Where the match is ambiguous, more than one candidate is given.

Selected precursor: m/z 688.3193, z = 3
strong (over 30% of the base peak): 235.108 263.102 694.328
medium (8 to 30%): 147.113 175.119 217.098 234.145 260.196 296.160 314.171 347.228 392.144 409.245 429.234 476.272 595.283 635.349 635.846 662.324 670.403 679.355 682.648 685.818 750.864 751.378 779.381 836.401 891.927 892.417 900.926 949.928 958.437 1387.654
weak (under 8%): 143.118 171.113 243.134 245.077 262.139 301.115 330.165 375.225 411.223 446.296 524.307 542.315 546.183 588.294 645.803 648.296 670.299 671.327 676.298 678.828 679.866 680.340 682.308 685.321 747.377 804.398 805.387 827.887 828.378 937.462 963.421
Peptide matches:
  FDENGLPTHDM(+15.99)EGKELSK (almost certain)
Modifications: oxidation on M11
Monoisotopic mass: 2061.9313 Da
Backbone bonds with an ion: 13 of 17
Protein: Cysteine--tRNA ligase, cytoplasmic (CARS1, P49589)
Location: 701-718
Taxon: Homo sapiens
Neutral mass: 2061.936 Da
Fragment ions: 147.113 y(1) +K | 234.145 y(2) +S | 347.228 y(3) +L | 476.272 y(4) +E | 937.462 y(8) | 595.283 y(10)²⁺ +HD | 645.803 y(11)²⁺ +T | 1387.654 y(12) +P | 694.328 y(12)²⁺ | 750.864 y(13)²⁺ +L | 779.381 y(14)²⁺ +G | 836.401 y(15)²⁺ +N | 900.926 y(16)²⁺ +E | 958.437 y(17)²⁺ +D | 263.102 b(2) +FD | 392.144 b(3) +E | 676.298 b(6) +NGL | 685.321 y(12)-H2O²⁺ | 685.818 y(12)-NH3²⁺ | 747.377 y(14)-CH4SO²⁺ | 804.398 y(15)-CH4SO²⁺ | 827.887 y(15)-NH3²⁺ | 891.927 y(16)-H2O²⁺ | 892.417 y(16)-NH3²⁺ | 546.183 b(5)-NH3 | 235.108 a(2) | 648.296 a(6) | 682.308 p-H2O³⁺ | 682.648 p-NH3³⁺ | 143.118 int GL-CO | 171.113 int GL | 243.134 int EL | 245.077 int DE | 301.115 int ENG | 330.165 int ELS

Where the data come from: Derived from Homo sapiens. Sample details: material: glioblastoma cell line cells. The fragments were produced by HCD.